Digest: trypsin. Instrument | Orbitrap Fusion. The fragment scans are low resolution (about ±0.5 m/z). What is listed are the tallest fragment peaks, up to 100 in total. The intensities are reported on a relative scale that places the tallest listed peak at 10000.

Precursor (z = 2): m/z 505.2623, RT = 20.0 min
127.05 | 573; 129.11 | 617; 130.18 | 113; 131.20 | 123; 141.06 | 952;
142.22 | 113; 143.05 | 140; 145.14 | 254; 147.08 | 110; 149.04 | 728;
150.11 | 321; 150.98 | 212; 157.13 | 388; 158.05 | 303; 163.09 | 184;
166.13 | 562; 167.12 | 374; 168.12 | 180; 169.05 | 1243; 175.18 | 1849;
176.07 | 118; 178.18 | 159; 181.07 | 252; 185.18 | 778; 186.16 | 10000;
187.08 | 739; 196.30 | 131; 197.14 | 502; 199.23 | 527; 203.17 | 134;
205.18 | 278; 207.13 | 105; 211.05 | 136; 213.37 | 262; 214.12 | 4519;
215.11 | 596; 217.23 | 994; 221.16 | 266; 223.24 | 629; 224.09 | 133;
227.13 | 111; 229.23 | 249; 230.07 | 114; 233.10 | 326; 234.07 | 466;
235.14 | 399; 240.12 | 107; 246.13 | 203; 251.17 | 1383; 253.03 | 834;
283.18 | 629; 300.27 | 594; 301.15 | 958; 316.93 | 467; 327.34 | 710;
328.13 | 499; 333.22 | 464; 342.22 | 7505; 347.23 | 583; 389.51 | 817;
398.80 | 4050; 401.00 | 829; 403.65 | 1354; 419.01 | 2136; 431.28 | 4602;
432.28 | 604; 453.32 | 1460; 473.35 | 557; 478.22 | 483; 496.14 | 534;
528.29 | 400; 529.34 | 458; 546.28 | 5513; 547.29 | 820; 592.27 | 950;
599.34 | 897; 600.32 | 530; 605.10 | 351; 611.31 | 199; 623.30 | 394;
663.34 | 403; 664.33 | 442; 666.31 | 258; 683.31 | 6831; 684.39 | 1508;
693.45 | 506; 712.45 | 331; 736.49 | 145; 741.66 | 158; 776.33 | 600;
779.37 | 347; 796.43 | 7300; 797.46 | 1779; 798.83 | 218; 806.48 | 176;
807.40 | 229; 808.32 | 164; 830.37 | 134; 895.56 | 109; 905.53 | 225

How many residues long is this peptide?
It contains 9 residues.

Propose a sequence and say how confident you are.
NVLHDNAAR
P(correct): 0.99

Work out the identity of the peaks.
m/z 157.13: y1-H2O
m/z 175.18: y1
m/z 186.16: a2
m/z 197.14: b2-NH3
m/z 214.12: b2
m/z 229.23: y2-NH3
m/z 246.13: y2
m/z 300.27: y3-NH3
m/z 327.34: b3
m/z 342.22: y6++
m/z 398.80: y7++
m/z 431.28: y4
m/z 432.28: y4 M+1
m/z 528.29: y5-H2O
m/z 529.34: y5-NH3
m/z 546.28: y5
m/z 547.29: y5 M+1
m/z 666.31: y6-NH3
m/z 683.31: y6
m/z 684.39: y6 M+1
m/z 693.45: b6
m/z 779.37: y7-NH3
m/z 796.43: y7
m/z 797.46: y7 M+1
m/z 807.40: a8

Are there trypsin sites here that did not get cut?
Missed sites: 0.

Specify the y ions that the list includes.
y1, y2, y4, y5, y6 and y7.

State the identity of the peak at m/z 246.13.
m/z 246.13 is assigned as y2, that is, the last 2 residues (AR), charge 1+.